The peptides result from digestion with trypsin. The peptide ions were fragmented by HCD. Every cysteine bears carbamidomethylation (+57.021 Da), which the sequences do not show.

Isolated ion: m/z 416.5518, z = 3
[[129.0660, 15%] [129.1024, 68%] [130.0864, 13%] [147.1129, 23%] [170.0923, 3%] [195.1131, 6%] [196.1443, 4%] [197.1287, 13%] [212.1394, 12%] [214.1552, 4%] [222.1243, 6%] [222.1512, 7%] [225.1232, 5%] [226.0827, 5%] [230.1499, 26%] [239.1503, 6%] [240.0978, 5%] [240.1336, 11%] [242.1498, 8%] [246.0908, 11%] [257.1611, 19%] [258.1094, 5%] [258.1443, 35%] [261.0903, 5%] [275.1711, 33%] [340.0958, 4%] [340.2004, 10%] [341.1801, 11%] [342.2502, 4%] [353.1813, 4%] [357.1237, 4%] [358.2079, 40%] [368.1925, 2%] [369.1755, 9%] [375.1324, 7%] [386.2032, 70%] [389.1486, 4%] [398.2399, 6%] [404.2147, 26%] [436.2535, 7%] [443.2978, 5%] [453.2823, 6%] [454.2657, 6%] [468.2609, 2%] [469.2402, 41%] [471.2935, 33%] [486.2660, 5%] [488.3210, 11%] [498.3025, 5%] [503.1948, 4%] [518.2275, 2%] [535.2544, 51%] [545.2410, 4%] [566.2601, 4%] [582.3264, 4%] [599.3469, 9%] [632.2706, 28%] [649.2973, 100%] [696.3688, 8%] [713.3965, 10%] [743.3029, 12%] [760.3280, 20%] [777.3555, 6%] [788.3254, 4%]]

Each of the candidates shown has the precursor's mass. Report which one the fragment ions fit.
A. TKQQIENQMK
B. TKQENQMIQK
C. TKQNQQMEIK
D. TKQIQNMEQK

Result: D, TKQIQNMEQK. b and y ions matched: 6 for A, 4 for B, 3 for C and 11 for D.

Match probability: 0.99
What each peak is: y5 649.30; y3-H2O 386.20; y1-H2O 129.10; y4 535.25; b3 358.21; y2-NH3 258.14; y2 275.17; b4 471.29; y5-NH3 632.27; y3 404.21; b2 230.15; y1 147.11; y6-NH3 760.33; y2-H2O 257.16; y1-NH3 130.09; b2-H2O 212.14; b3-NH3 341.18; internal NM 246.09; b3-H2O 340.20; b6 713.40; b5 599.35; internal QI 242.15; b6-NH3 696.37; internal NME 375.13; b4-NH3 454.27; b4-H2O 453.28; y6 777.36; internal KQIQ 498.30; internal ME 261.09; internal EQ 258.11; internal EQ-H2O 240.10; a4 443.30; internal QI-CO 214.16; internal NME-H2O 357.12; internal MEQ 389.15; internal QNME 503.19; b5-NH3 582.33; y4-NH3 518.23